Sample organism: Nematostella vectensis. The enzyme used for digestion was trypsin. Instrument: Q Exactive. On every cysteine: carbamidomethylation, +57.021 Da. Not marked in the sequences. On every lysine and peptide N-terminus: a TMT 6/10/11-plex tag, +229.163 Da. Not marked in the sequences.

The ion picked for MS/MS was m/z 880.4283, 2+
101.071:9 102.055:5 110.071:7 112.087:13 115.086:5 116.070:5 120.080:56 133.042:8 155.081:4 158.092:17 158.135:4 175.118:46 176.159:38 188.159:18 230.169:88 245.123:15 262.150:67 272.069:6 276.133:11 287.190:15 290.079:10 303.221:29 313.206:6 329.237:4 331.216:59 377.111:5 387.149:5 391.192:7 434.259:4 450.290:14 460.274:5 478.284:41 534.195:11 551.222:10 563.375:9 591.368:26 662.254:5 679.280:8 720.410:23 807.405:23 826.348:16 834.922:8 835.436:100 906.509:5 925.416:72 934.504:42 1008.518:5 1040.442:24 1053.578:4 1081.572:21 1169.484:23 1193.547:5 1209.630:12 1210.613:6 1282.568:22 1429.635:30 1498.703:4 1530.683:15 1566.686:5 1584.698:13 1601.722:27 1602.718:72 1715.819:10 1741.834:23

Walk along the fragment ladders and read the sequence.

From precursor m/z 880.4283 and charge 2+, the neutral mass comes to 1758.842 Da.

We read the y series from the C-terminus, starting from water plus a proton (19.018):
y1 175.118: +156.100 = R
y2 262.150: +87.032 = S
y3 391.192: +129.042 = E
y4 551.222: +160.030 = C(+57.02)
y5 679.280: +128.058 = Q
y6 826.348: +147.068 = F
y7 925.416: +99.068 = V
y8 1040.442: +115.026 = D
y9 1169.484: +129.042 = E
y10 1282.568: +113.084 = L/I
y11 1429.635: +147.067 = F
What is left from the last y ion to MH+: 330.21 = T with the terminal +229.16

b series, read from the N-terminus, beginning at a proton (1.007):
b1 331.216: +330.209 = T with the terminal +229.16
b2 478.284: +147.068 = F
b3 591.368: +113.084 = L/I
b4 720.410: +129.042 = E
b5 835.436: +115.026 = D
b6 934.504: +99.068 = V
b7 1081.572: +147.068 = F
b8 1209.630: +128.058 = Q
b10 1498.703: +289.073 = a gap consistent with C(+57.02) + E
The gap from the last b ion to the whole peptide (MH+, less water) is 243.14, which corresponds to a gap consistent with R + S

The peptide assignment is TFLEDVFQCESR, for which the calculated mass is 1758.845 Da. These steps cannot tell L from I.

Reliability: almost certain, 99%
Annotated peaks: 101.071 (imm Q), 102.055 (imm E), 112.087 (imm R-17), 120.080 (imm F), 133.042 (imm C(cam)), 158.092 (y1-17), 175.118 (y1), 230.169 (whole tag), 245.123 (y2-17), 262.150 (y2), 272.069 (internal CE-18), 276.133 (internal FQ), 290.079 (internal CE), 303.221 (a1), 331.216 (b1), 377.111 (internal CES), 391.192 (y3), 450.290 (a2), 460.274 (b2-18), 478.284 (b2), 534.195 (y4-17), 551.222 (y4), 563.375 (a3), 591.368 (b3), 662.254 (y5-17), 679.280 (y5), 720.410 (b4), 826.348 (y6), 835.436 (b5), 906.509 (a6), 925.416 (y7), 934.504 (b6), 1040.442 (y8), 1053.578 (a7), 1081.572 (b7), 1169.484 (y9), 1209.630 (b8), 1282.568 (y10), 1429.635 (y11), 1498.703 (b10)